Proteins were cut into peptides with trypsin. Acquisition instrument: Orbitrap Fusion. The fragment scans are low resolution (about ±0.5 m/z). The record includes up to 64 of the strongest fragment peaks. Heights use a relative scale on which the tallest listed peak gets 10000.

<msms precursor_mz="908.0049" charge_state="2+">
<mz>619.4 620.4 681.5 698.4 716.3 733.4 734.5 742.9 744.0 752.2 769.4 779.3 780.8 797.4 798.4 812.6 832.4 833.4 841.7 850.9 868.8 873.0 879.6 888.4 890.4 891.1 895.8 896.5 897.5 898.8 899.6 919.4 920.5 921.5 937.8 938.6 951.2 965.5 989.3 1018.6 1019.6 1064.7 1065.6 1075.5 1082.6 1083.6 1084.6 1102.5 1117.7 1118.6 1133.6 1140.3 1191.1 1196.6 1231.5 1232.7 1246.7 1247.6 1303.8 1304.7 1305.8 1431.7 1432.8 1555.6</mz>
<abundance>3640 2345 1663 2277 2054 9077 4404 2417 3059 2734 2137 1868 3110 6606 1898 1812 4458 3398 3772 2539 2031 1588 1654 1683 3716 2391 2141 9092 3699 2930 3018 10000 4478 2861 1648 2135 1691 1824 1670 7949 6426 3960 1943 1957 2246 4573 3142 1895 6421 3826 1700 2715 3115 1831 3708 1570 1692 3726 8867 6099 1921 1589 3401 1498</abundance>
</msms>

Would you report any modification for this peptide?
No, there is none to report.

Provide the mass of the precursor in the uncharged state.
It comes to 1813.995 Da, via (m/z − 1.00728) × 2.

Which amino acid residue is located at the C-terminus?
K, lysine.

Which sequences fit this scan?
AGLAAQGEVVSVNPVYLK
Confidence: firm

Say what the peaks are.
619.4: y5
698.4: b8
733.4: y6
734.5: y6 iso1
752.2: y14 2+
769.4: a9
779.3: b9-H2O
797.4: b9
798.4: b9 iso1
832.4: y7
896.5: b10
897.5: b10 iso1
898.8: precursor-H2O 2+
919.4: y8
920.5: y8 iso1
965.5: b11-H2O
1018.6: y9
1019.6: y9 iso1
1082.6: b12
1117.7: y10
1118.6: y10 iso1
1196.6: b13
1246.7: y11
1303.8: y12
1304.7: y12 iso1
1431.7: y13

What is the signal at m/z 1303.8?
m/z 1303.8 = y12; the last 12 residues (GEVVSVNPVYLK), charge 1+.

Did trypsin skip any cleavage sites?
None.

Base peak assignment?
The ion observed at m/z 919.4 is y8. It represents the last 8 residues (SVNPVYLK), charge 1+.